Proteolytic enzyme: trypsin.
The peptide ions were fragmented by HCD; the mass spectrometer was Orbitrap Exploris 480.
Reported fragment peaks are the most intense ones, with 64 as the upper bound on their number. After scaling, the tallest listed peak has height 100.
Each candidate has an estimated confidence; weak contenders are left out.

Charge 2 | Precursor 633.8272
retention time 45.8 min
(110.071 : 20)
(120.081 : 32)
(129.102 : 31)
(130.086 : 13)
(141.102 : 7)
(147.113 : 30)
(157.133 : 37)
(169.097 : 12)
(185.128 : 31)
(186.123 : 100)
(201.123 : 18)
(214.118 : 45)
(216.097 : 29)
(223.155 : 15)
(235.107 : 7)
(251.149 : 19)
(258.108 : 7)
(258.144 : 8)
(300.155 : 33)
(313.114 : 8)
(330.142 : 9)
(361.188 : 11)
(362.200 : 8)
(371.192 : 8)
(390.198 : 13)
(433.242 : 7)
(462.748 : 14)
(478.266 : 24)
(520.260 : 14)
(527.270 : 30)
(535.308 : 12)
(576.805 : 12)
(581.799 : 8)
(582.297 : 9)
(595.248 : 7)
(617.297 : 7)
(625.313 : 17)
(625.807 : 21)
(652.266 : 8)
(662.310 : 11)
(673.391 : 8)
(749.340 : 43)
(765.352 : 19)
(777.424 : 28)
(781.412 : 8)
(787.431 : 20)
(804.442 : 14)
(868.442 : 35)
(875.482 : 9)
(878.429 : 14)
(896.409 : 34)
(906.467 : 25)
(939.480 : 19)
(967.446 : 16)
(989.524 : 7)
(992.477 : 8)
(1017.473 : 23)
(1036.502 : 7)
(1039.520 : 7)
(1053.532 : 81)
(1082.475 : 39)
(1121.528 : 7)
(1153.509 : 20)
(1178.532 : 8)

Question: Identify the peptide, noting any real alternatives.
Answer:
1) NVFEGNKPSFK | 0.99

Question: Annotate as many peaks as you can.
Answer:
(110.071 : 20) ?
(120.081 : 32) immonium F
(129.102 : 31) y1-H2O
(130.086 : 13) y1-NH3
(141.102 : 7) ?
(147.113 : 30) y1
(157.133 : 37) ?
(169.097 : 12) ?
(185.128 : 31) ?
(186.123 : 100) a2
(201.123 : 18) ?
(214.118 : 45) b2
(216.097 : 29) ?
(223.155 : 15) ?
(235.107 : 7) ?
(251.149 : 19) ?
(258.108 : 7) ?
(258.144 : 8) ?
(300.155 : 33) ?
(313.114 : 8) ?
(330.142 : 9) ?
(361.188 : 11) b3
(362.200 : 8) ?
(371.192 : 8) ?
(390.198 : 13) ?
(433.242 : 7) ?
(462.748 : 14) ?
(478.266 : 24) y4
(520.260 : 14) ?
(527.270 : 30) y9²⁺
(535.308 : 12) ?
(576.805 : 12) y10²⁺
(581.799 : 8) ?
(582.297 : 9) ?
(595.248 : 7) ?
(617.297 : 7) ?
(625.313 : 17) precursor-NH3²⁺
(625.807 : 21) ?
(652.266 : 8) ?
(662.310 : 11) ?
(673.391 : 8) ?
(749.340 : 43) ?
(765.352 : 19) ?
(777.424 : 28) y7
(781.412 : 8) ?
(787.431 : 20) ?
(804.442 : 14) ?
(868.442 : 35) ?
(875.482 : 9) ?
(878.429 : 14) ?
(896.409 : 34) ?
(906.467 : 25) y8
(939.480 : 19) ?
(967.446 : 16) ?
(989.524 : 7) ?
(992.477 : 8) ?
(1017.473 : 23) ?
(1036.502 : 7) y9-NH3
(1039.520 : 7) ?
(1053.532 : 81) y9
(1082.475 : 39) ?
(1121.528 : 7) ?
(1153.509 : 20) ?
(1178.532 : 8) ?

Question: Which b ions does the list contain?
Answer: b2 and b3.

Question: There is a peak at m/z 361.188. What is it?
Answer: It is b3 at m/z 361.188: the first 3 residues (NVF), charge 1+.